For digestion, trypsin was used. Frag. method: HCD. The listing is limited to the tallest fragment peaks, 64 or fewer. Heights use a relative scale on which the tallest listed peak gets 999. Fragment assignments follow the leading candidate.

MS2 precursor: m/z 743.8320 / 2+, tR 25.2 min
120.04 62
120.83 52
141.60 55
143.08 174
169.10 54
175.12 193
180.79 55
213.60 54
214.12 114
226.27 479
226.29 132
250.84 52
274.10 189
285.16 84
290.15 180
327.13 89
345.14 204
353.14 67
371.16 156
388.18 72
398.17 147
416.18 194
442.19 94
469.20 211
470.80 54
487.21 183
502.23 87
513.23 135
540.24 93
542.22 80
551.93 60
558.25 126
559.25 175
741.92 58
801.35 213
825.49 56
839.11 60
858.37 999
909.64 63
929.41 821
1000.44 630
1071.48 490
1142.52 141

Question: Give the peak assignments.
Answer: y1 (175.12), y2 (290.15), y4 (502.23), y5 (559.25), y8 (801.35), y9 (858.37), y10 (929.41), y11 (1000.44), y12 (1071.48), y13 (1142.52), b2 (143.08), b4 (345.14), b5 (416.18), b6 (487.21), b7 (558.25), y5-NH3 (542.22), b4-H2O (327.13), b5-H2O (398.17), b6-H2O (469.20), b7-H2O (540.24), a5 (388.18), internal AAA (214.12), internal ASD (274.10), internal AAAA (285.16)

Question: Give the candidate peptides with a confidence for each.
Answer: AASDAAAAGGGQGPDDR (confidence 99%)